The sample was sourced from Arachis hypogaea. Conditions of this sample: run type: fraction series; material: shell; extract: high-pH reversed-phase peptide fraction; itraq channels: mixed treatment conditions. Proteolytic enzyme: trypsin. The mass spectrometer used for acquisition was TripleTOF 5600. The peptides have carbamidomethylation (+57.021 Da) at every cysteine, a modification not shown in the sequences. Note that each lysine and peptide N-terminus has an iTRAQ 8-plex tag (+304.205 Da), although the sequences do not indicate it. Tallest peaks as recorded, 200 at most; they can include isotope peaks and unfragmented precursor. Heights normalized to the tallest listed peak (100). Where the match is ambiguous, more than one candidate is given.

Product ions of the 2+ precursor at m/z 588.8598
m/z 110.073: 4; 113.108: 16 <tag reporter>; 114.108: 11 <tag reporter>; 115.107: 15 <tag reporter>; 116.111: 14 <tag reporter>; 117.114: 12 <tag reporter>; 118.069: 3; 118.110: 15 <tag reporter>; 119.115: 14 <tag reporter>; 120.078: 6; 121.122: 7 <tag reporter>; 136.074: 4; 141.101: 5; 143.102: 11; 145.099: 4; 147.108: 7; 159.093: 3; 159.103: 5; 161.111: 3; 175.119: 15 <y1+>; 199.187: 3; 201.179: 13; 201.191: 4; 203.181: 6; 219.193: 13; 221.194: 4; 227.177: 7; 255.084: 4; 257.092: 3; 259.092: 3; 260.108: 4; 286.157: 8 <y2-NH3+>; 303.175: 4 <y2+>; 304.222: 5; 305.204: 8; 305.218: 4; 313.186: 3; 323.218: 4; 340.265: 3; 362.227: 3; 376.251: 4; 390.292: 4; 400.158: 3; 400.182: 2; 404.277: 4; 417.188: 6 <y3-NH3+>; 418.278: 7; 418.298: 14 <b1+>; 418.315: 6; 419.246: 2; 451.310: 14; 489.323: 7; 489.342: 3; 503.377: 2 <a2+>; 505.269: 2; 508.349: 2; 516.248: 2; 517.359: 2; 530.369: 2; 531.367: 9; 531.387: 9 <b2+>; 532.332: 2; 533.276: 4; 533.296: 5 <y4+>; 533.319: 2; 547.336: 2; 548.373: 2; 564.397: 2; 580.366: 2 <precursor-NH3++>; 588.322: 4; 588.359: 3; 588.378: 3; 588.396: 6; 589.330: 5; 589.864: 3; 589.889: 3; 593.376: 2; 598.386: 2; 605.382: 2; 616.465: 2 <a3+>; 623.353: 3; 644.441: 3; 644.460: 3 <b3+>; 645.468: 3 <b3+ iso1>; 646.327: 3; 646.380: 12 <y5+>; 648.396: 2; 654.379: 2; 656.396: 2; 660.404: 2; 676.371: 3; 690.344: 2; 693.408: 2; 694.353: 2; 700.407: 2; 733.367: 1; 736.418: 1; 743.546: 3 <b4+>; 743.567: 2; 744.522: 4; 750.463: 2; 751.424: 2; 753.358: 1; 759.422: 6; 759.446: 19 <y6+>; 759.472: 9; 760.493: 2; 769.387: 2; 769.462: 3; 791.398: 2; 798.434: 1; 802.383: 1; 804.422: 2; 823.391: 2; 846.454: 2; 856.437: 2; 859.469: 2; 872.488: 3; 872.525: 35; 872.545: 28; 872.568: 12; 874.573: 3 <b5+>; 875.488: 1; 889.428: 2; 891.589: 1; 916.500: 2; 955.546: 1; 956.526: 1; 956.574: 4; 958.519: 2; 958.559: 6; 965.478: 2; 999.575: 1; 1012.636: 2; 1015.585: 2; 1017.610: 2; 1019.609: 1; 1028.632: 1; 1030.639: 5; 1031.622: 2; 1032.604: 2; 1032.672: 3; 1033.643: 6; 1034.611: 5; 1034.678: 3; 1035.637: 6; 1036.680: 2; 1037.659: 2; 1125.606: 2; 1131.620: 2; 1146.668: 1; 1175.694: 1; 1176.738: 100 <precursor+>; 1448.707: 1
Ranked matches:
  LLIVMQR (confidence 99%)
PTMs: only the fixed ones | Molecular formula: C46[13C]7H97N14[15N]O12S | Theoretical neutral mass: 1175.7367 Da | Cleavages seen: 6 of 6 | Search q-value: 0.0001 | From protein: 5'-nucleotidase domain-containing protein (Ahy_A01g000554, A0A445EKR7) | Residues: 539-545 | Species: Arachis hypogaea | Residues whose order the peaks leave open: none